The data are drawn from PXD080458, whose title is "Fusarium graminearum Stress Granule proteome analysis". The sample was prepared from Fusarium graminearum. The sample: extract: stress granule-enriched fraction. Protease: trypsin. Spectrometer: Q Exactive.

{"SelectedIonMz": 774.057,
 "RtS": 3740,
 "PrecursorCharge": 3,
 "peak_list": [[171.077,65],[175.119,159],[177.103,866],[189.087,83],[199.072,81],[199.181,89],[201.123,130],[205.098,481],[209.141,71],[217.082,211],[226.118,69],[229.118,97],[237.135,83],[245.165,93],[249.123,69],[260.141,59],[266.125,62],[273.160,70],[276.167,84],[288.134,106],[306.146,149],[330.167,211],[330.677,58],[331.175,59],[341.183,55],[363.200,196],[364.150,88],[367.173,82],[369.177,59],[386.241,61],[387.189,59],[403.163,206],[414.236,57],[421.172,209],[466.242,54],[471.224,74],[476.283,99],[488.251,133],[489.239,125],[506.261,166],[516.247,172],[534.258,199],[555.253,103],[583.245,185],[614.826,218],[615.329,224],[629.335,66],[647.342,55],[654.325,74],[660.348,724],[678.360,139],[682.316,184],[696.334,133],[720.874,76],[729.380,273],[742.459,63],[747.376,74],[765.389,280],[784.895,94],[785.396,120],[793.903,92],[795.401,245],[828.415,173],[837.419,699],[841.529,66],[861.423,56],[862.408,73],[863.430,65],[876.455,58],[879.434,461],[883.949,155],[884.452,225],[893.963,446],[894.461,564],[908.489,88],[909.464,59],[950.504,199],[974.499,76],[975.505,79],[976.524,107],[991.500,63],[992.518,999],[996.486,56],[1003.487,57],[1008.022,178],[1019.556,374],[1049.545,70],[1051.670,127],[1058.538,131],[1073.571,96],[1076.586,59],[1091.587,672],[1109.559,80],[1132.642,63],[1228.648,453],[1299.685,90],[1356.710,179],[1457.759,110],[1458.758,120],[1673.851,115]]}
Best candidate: GFTDLLSETGAHVLNSW[Oxidation]LSTR
Assignment confidence: high, 90%
Mods: oxidation on W17 | Chemical formula: C102H158N28O34 | Monoisotopic mass: 2319.1495 Da | Explained intensity: 77% | Backbone bonds with an ion: 19 of 20 | Protein match: Elongation factor 1-beta (FUG_LOCUS257877, A0A2H3FTD3) | Taxon: Gibberella zeae
Ion assignments: y1 at 175.119 | y2 at 276.167 | y3 at 363.200 | y4 at 476.283 | y5 at 678.360 | y6 at 765.389 | y7 at 879.434 | y8 at 992.518 | y9 at 1091.587 | y10 at 1228.648 | y10++ at 614.826 | y11 at 1299.685 | y12 at 1356.710 | y13 at 1457.759 | y13++ at 729.380 | y14++ at 793.903 | y15++ at 837.419 | y16++ at 893.963 | y17++ at 950.504 | y18++ at 1008.022 | y19++ at 1058.538 | b2 at 205.098 | b3 at 306.146 | b4 at 421.172 | b5 at 534.258 | b6 at 647.342 | y5-H2O at 660.348 | y5-H2O++ at 330.677 | y6-H2O at 747.376 | y7-H2O at 861.423 | y7-NH3 at 862.408 | y8-NH3++ at 488.251 | y9-H2O at 1073.571 | y13-NH3++ at 720.874 | y14-H2O++ at 784.895 | y14-NH3++ at 785.396 | y15-H2O++ at 828.415 | y19-H2O++ at 1049.545 | b3-H2O at 288.134 | b4-H2O at 403.163 | b5-H2O at 516.247 | b6-H2O at 629.335 | a2 at 177.103 | a5 at 506.261 | internal-ST-H2O at 171.077 | internal-ST at 189.087 | internal-TD-H2O at 199.072 | internal-LS at 201.123 | internal-HV-CO at 209.141 | internal-TD at 217.082 | internal-DL at 229.118 | internal-HV at 237.135 | internal-FT at 249.123 | internal-GAH at 266.125 | internal-TDL at 330.167 | internal-FTD at 364.150 | internal-TGAH at 367.173 | internal-VLNS at 414.236 | y10++ iso1 at 615.329 | y16++ iso1 at 894.461 | y13 iso1 at 1458.758